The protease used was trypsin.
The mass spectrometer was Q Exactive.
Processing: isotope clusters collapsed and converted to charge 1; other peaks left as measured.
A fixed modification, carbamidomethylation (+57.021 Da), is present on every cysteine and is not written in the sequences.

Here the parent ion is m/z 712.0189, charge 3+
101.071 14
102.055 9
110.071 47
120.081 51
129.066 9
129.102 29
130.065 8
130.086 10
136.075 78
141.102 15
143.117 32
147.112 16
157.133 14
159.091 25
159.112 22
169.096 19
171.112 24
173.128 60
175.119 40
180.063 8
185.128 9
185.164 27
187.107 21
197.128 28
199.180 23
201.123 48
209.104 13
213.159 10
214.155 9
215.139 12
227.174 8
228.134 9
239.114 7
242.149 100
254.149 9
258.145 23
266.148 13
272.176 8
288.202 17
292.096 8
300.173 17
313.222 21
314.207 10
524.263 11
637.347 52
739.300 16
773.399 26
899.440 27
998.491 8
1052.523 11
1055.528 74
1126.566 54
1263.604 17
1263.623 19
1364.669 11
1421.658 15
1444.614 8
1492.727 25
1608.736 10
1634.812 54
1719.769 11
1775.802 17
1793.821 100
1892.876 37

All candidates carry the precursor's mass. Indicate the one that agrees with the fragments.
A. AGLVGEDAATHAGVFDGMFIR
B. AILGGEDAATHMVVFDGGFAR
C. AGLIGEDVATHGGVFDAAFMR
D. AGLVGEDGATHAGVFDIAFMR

AGLVGEDGATHAGVFDIAFMR, choice D. Matching b and y ions: 7 for A, 3 for B, 5 for C and 13 for D.

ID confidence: secure, 99%
Fragment annotation:
  101.071 a2
  102.055 Imm-E
  110.071 Imm-H
  120.081 Imm-F
  129.066 b2
  143.117 GL-CO internal
  157.133 IA-CO internal
  171.112 GL internal
  175.119 y1
  185.128 IA internal
  185.164 LV-CO internal
  209.104 HA internal
  213.159 LV internal
  214.155 a3
  228.134 AGV internal
  239.114 TH internal
  242.149 b3
  524.263 y4
  637.347 y5
  899.440 y7
  1055.528 y9
  1126.566 y10
  1263.623 y11
  1364.669 y12
  1492.727 y14
  1719.769 y16-NH3
  1775.802 y17-H2O
  1793.821 y17
  1892.876 y18